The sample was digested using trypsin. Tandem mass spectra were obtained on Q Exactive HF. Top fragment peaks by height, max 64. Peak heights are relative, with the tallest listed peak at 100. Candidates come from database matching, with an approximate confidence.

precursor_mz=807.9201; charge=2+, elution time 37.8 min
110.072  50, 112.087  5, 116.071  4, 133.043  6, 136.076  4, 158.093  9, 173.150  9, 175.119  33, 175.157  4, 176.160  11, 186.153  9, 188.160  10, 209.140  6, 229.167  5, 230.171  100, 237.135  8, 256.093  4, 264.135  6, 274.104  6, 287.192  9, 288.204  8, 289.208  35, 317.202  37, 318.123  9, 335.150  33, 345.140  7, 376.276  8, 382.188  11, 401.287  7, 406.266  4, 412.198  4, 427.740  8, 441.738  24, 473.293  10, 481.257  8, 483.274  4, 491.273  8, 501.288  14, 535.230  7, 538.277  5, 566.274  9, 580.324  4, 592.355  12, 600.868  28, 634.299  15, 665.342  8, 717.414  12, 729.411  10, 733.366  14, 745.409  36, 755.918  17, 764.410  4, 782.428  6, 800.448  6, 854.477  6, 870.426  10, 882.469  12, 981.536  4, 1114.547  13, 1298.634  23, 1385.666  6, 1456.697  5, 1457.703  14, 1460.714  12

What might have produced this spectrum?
{"(tmt)-SPSPFHVVAEC(cam)R": "firm"}

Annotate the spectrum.
- 230.171: whole tag
- 110.072: imm(H)
- 317.202: b1
- 745.409: b5
- 289.208: a1
- 175.119: y1
- 335.150: y2
- 441.738: b6^2+
- 1298.634: y11
- 634.299: y5
- 733.366: y6
- 501.288: b3
- 1114.547: y9
- 717.414: a5
- 882.469: b6
- 382.188: internal-PFH
- 473.293: a3
- 870.426: y7
- 566.274: internal-PSPFH
- 158.093: y1-NH3
- 318.123: y2-NH3
- 665.342: internal-PSPFHV
- 481.257: internal-PFHV
- 491.273: b7^2+
- 237.135: internal-HV
- 535.230: y4
- 209.140: internal-HV-CO
- 854.477: a6
- 133.043: imm(C(cam))
- 112.087: imm(R-NH3)
- 580.324: internal-PFHVV
- 981.536: b7
- 483.274: b3-H2O